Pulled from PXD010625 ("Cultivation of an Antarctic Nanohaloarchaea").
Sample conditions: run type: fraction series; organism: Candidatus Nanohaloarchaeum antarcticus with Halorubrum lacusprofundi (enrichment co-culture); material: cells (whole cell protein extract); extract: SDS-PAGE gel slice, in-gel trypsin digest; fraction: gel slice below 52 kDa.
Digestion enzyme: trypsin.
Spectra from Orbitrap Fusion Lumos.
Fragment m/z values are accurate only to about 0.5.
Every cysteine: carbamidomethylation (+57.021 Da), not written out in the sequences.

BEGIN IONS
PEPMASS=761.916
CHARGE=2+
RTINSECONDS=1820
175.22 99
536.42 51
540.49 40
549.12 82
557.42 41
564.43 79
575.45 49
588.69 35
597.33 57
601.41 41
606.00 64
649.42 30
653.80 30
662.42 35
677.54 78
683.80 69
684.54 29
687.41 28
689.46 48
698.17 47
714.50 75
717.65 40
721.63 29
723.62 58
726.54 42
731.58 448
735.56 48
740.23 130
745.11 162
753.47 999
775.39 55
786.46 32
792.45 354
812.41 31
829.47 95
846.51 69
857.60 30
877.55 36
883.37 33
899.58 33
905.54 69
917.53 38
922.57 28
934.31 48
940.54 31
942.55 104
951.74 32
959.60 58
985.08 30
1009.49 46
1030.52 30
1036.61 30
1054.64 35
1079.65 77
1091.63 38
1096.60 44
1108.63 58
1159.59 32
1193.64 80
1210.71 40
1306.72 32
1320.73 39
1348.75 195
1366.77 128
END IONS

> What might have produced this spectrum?
AGALNHLDIWTRR, probability 99%

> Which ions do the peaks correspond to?
175.22 = y1; 731.58 = y5; 846.51 = y6; 959.60 = y7; 1096.60 = y8; 549.12 = y8^2+; 1210.71 = y9; 606.00 = y9^2+; 662.42 = y10^2+; 726.54 = y12^2+; 564.43 = b6; 677.54 = b7; 792.45 = b8; 905.54 = b9; 1091.63 = b10; 1348.75 = b12; 601.41 = y4-17; 714.50 = y5-17; 829.47 = y6-17; 942.55 = y7-17; 1079.65 = y8-17; 1193.64 = y9-17; 1306.72 = y10-17; 775.39 = b8-17; 649.42 = a7; 877.55 = a9; 1320.73 = a12

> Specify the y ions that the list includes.
y1, y5, y6, y7, y8, y9, y10 and y12.

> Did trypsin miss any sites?
1 left uncut: after R12.